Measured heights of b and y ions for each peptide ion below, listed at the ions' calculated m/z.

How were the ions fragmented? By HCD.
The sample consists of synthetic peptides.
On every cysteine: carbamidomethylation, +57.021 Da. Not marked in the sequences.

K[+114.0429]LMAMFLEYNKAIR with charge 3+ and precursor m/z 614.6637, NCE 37
(893.484,100) = y7+, (764.441,99) = y6+, (1006.568,74) = y8+,
(175.119,58) = y1+, (601.378,44) = y5+, (1153.636,43) = y9+,
(689.347,26) = b5+, (356.229,25) = b2+, (487.335,23) = y4+,
(359.240,21) = y3+, (577.322,19) = y9++, (836.416,19) = b6+,
(288.203,18) = y2+, (1284.677,18) = y10+, (1355.714,18) = y11+,
(558.307,13) = b4+, (678.361,13) = y11++, (642.842,12) = y10++,
(743.881,12) = y12++

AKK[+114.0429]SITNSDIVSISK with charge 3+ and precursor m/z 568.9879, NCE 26
(533.329,100) = y5+, (761.440,69) = y7+, (848.472,64) = y8+,
(646.413,61) = y6+, (434.261,53) = y4+, (962.515,49) = y9+,
(530.275,48) = b9++, (642.393,37) = b5+, (743.441,30) = b6+,
(429.246,24) = b7++, (234.145,23) = y2+, (372.224,20) = b6++,
(586.817,20) = b10++, (472.762,19) = b8++, (1063.563,17) = y10+,
(1059.543,16) = b9+, (753.412,13) = y13++, (532.285,11) = y10++,
(529.309,8) = b4+, (857.484,8) = b7+, (347.229,7) = y3+,
(442.277,7) = b3+, (481.761,7) = y9++, (636.351,7) = b11++,
(147.113,6) = y1+, (200.139,6) = b2+, (321.700,6) = b5++,
(736.409,5) = b13++, (323.710,4) = y6++, (424.740,4) = y8++,
(267.168,3) = y5++, (679.867,3) = b12++

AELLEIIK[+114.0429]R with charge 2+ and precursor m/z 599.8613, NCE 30
(772.468,100) = y5+, (314.171,57) = b3+, (643.425,54) = y4+,
(201.087,51) = b2+, (885.552,49) = y6+, (530.341,44) = y3+,
(417.257,17) = y2+, (998.636,17) = y7+, (175.119,11) = y1+,
(427.255,11) = b4+, (556.298,11) = b5+, (499.821,5) = y7++,
(443.279,4) = y6++, (669.382,4) = b6+, (782.466,1) = b7+

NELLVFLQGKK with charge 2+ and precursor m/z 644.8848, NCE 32
(244.093,100) = b2+, (357.177,87) = b3+, (819.509,77) = y7+,
(932.593,70) = y8+, (720.440,55) = y6+, (1045.677,41) = y9+,
(470.261,21) = b4+, (573.372,16) = y5+, (332.229,13) = y3+,
(460.288,13) = y4+, (523.342,12) = y9++, (147.113,8) = y1+,
(569.329,6) = b5+, (466.800,5) = y8++, (275.208,4) = y2+,
(410.258,3) = y7++, (587.863,2) = y10++, (716.398,2) = b6+,
(829.482,1) = b7+

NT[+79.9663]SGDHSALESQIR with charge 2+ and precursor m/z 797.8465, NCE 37
(903.489,100) = y8+, (816.457,61) = y7+, (1040.548,34) = y9+,
(503.294,33) = y4+, (745.420,33) = y6+, (632.336,28) = y5+,
(175.119,23) = y1+, (1212.597,19) = y11+, (520.778,18) = y9++,
(650.318,14) = y12++, (1155.575,8) = y10+, (1299.629,8) = y12+,
(606.802,6) = y11++, (288.203,5) = y2+, (416.262,5) = y3+,
(578.291,5) = y10++

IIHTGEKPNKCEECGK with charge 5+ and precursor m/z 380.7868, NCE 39
(364.165,100) = y3+, (204.134,87) = y2+, (782.281,46) = y6+,
(147.113,41) = y1+, (493.208,32) = y4+, (622.250,29) = y5+,
(910.376,19) = y7+, (561.239,14) = y9++, (1024.419,14) = y8+,
(1121.471,13) = y9+, (512.713,10) = y8++, (364.234,7) = b3+,
(455.691,6) = y7++, (374.495,4) = y9+++, (625.287,4) = y10++

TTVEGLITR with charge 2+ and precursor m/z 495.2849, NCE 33
(688.399,100) = y6+, (787.467,88) = y7+, (559.356,71) = y5+,
(203.103,28) = b2+, (389.251,10) = y3+, (888.515,7) = y8+,
(276.167,6) = y2+, (502.335,6) = y4+, (302.171,1) = b3+,
(394.237,1) = y7++, (431.214,1) = b4+

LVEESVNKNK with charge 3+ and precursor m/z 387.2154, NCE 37
(261.156,100) = y2+, (503.294,86) = y4+, (689.394,50) = y6+,
(389.251,43) = y3+, (213.160,29) = b2+, (818.437,28) = y7+,
(147.113,25) = y1+, (602.362,24) = y5+, (345.201,13) = y6++,
(947.479,12) = y8+, (342.202,8) = b3+, (301.685,4) = y5++,
(474.243,3) = y8++, (558.277,1) = b5+

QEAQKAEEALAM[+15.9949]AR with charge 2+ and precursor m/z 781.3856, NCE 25
(977.472,100) = y9+, (652.835,78) = y12++, (906.435,44) = y8+,
(1105.567,33) = y10+, (329.146,28) = b3+, (464.229,28) = y4+,
(648.350,28) = y6+, (777.392,28) = y7+, (258.108,17) = b2+,
(457.204,17) = b4+, (656.336,17) = b6+, (1233.626,17) = y11+,
(1304.663,17) = y12+, (175.119,11) = y1+, (246.156,11) = y2+,
(553.287,11) = y10++, (577.313,11) = y5+, (585.299,11) = b5+,
(617.316,11) = y11++, (717.356,11) = y13++, (393.191,6) = y3+,
(785.379,6) = b7+, (914.421,6) = b8+, (1098.543,6) = b10+

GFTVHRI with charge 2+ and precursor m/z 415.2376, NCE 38
(425.262,100) = y3+, (625.378,95) = y5+, (524.330,59) = y4+,
(205.097,31) = b2+, (288.203,28) = y2+, (132.102,13) = y1+,
(306.145,12) = b3+, (262.669,11) = y4++, (313.193,5) = y5++,
(698.373,3) = b6+

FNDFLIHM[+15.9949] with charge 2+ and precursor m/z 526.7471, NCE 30
(303.112,100) = y2+, (791.376,45) = y6+, (529.280,41) = y4+,
(416.196,39) = y3+, (262.119,37) = b2+, (377.146,33) = b3+,
(905.419,26) = y7+, (676.349,25) = y5+, (166.053,11) = y1+,
(444.224,3) = b7++, (887.441,3) = b7+, (524.214,2) = b4+

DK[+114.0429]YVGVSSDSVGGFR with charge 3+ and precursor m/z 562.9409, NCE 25
(436.230,100) = y4+, (776.394,34) = b6+, (622.331,32) = y6+,
(535.299,27) = y5+, (737.358,26) = y7+, (677.325,25) = b5+,
(911.422,21) = y9+, (824.390,18) = y8+, (620.304,14) = b4+,
(379.209,12) = y3+, (1152.517,9) = b10+, (358.172,8) = b2+,
(863.426,8) = b7+, (521.235,7) = b3+, (456.215,6) = y9++,
(576.762,6) = b10++, (268.153,4) = y5++, (432.217,4) = b7++,
(533.246,4) = b9++, (1065.485,4) = b9+, (175.119,3) = y1+,
(388.701,3) = b6++, (322.187,2) = y2+, (412.698,2) = y8++,
(950.458,2) = b8+, (1067.512,2) = y11+, (311.669,1) = y6++

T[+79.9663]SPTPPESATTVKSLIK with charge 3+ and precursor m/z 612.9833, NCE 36
(685.898,100) = y13++, (637.372,31) = y12++, (147.113,25) = y1+,
(1273.736,16) = y12+, (588.408,14) = y5+, (260.197,13) = y2+,
(687.476,11) = y6+, (736.422,11) = y14++, (788.524,11) = y7+,
(889.572,9) = y8+, (460.313,8) = y4+, (1047.641,8) = y10+,
(373.281,4) = y3+, (187.144,3) = y3++